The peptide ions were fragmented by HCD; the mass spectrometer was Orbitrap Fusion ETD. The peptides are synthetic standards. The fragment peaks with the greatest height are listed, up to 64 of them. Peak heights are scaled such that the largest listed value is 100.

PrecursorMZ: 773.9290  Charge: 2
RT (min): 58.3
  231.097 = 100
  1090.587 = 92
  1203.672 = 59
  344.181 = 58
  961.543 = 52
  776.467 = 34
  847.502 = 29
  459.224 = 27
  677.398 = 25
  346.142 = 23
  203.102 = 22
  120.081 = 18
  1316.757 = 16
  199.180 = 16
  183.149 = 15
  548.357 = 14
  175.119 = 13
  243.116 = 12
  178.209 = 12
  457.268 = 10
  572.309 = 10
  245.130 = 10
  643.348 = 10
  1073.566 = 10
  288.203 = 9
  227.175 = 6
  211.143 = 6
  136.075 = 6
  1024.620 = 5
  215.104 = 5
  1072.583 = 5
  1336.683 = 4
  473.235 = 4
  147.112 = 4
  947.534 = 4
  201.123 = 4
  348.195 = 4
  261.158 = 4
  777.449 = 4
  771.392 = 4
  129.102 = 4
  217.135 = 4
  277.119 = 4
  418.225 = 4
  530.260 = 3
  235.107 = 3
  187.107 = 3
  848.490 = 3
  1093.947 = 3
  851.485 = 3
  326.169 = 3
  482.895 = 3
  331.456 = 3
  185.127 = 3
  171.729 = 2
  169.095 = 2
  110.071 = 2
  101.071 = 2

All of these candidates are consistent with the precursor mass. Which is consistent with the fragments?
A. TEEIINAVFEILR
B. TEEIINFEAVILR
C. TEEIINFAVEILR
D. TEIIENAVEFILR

Candidate D. Compare the matched b and y ions: 10 for A, 7 for B, 7 for C and 14 for D.

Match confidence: firm
Ions assigned: y1+ = 175.119, y2+ = 288.203, y4+ = 548.357, y5+ = 677.398, y6+ = 776.467, y7+ = 847.502, y8+ = 961.543, y9+ = 1090.587, y10+ = 1203.672, y11+ = 1316.757, b2+ = 231.097, b3+ = 344.181, b4+ = 457.268, b7+ = 771.392, y9-H2O+ = 1072.583, y9-NH3+ = 1073.566, b3-H2O+ = 326.169, a2+ = 203.102, II-CO internal = 199.180, II internal = 227.175, FI internal = 261.158, EF internal = 277.119, imm(F) = 120.081